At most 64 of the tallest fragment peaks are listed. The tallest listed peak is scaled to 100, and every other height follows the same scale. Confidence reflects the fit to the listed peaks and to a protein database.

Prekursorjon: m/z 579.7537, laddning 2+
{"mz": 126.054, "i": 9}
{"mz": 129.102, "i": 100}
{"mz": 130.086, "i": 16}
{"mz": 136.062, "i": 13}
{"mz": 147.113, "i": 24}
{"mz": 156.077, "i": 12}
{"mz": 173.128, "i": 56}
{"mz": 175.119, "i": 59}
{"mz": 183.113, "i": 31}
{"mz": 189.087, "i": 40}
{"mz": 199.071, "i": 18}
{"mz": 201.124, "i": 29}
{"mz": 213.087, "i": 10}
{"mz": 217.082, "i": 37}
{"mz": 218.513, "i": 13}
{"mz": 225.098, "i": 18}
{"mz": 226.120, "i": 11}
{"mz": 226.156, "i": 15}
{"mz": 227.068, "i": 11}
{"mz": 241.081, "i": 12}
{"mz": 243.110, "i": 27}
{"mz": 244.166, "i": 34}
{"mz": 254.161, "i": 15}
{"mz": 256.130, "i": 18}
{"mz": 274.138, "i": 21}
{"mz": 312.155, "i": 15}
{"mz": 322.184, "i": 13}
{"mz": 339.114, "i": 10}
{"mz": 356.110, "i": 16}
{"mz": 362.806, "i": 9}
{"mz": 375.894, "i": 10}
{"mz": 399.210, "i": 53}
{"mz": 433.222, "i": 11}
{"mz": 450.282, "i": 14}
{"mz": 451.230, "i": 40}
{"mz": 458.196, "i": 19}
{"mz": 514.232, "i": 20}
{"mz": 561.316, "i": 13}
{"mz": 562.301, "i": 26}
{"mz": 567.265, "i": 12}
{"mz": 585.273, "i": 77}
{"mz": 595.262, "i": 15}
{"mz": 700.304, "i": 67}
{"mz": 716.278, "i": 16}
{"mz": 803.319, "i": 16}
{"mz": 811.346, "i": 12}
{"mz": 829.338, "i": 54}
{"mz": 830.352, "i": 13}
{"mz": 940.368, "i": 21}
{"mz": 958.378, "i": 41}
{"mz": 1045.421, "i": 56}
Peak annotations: y2 at 243.110 | y3 at 399.210 | y4 at 514.232 | y5 at 585.273 | y6 at 700.304 | y7 at 829.338 | y8 at 958.378 | y9 at 1045.421 | b2 at 201.124 | y2-18 at 225.098 | y5-18 at 567.265 | y7-18 at 811.346 | y8-18 at 940.368 | b2-18 at 183.113 | b3-18 at 312.155 | a2 at 173.128 | SE-28 internal at 189.087 | SE-18 internal at 199.071 | SE internal at 217.082 | DADR internal at 458.196
Ranked matches:
#1 LSEEDADRHS: 0.99
Chemical formula: C45H71N15O21
Error: -1.8 ppm
Bond coverage: 8 of 9
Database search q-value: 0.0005
Precursor neutral mass: 1157.493 Da

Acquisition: Recorded for this sample: material: conidial surface peptides (trypsin shaving); medium: potato dextrose agar. The proteins were cleaved with trypsin. The mass spectrometer used for acquisition was Q Exactive HF.